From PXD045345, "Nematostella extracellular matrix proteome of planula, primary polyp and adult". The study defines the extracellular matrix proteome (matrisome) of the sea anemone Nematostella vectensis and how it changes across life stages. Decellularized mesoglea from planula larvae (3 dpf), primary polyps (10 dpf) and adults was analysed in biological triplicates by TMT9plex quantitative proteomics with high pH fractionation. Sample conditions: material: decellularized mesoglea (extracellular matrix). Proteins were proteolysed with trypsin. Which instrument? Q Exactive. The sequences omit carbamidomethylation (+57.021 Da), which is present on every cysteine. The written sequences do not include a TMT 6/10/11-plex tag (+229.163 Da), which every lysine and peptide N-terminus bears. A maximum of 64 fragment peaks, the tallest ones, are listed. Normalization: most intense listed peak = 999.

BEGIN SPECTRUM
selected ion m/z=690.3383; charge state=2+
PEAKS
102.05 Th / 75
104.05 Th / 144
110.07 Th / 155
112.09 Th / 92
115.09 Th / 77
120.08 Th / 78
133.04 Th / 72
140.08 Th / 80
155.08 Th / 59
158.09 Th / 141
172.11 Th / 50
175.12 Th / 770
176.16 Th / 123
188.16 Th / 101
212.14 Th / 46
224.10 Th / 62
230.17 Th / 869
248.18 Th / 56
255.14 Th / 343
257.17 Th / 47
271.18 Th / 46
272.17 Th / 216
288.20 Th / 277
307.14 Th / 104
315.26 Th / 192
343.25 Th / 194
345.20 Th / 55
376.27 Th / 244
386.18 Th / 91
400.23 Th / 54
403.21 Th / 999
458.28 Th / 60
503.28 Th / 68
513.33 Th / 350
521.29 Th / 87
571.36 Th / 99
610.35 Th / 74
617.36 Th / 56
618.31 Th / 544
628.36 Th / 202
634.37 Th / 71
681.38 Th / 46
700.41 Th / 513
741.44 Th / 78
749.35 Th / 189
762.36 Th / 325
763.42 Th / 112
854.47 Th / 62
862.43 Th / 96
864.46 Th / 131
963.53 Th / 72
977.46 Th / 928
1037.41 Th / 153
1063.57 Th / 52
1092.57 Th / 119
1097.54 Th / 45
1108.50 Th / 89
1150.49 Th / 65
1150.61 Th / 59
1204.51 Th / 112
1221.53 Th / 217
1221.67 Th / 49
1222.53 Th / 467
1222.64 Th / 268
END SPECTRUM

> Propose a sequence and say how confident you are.
* ICDMLDMPR | 99%

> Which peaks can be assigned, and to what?
104.05 (Imm-M); 112.09 (Imm-R-NH3); 133.04 (Imm-C(cam)); 158.09 (y(1)-NH3); 175.12 (y(1)); 230.17 (whole tag); 255.14 (y(2)-NH3); 272.17 (y(2)); 315.26 (a(1)); 343.25 (b(1)); 386.18 (y(3)-NH3); 403.21 (y(3)); 503.28 (b(2)); 618.31 (b(3)); 749.35 (b(4)); 762.36 (y(6)); 862.43 (b(5)); 977.46 (b(6)); 1037.41 (y(8)); 1108.50 (b(7))